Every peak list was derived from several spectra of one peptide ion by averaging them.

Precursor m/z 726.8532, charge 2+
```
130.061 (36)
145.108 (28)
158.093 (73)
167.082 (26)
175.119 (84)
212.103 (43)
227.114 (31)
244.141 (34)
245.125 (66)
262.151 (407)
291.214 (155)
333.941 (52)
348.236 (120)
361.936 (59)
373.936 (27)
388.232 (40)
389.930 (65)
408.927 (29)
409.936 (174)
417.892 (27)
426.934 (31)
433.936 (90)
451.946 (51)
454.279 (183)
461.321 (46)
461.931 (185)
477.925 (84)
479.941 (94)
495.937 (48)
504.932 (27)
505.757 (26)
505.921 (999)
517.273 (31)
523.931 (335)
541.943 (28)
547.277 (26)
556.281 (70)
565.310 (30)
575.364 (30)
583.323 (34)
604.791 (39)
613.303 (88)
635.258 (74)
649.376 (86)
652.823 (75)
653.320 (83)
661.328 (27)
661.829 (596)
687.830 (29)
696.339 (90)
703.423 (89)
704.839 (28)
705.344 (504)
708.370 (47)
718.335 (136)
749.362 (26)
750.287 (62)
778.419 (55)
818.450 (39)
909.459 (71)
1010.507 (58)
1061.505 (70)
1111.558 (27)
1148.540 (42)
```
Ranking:
  (+144.10)-SGAC(+57.02)DDGANIGK(+144.10) [probable, 90%]
Modified residues: an iTRAQ 4-plex tag on the N-terminus, carbamidomethylation on C4 and an iTRAQ 4-plex tag on K12
Molecular formula: C52[13C]6H97N17[15N]2O22S
Monoisotopic mass: 1451.6918 Da
Share of listed intensity explained: 12%
Bond coverage: 6 of 11
Fragment assignments: tag ion at 145.108, y1 at 291.214, y2 at 348.236, y3 at 461.321, y4 at 575.364, b5 at 635.258, y6 at 703.423, precursor-NH3 2+ at 718.335, b6 at 750.287, y7 at 818.450

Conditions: The sample was sourced from Plasmodium falciparum. Tandem mass spectra were obtained by HCD.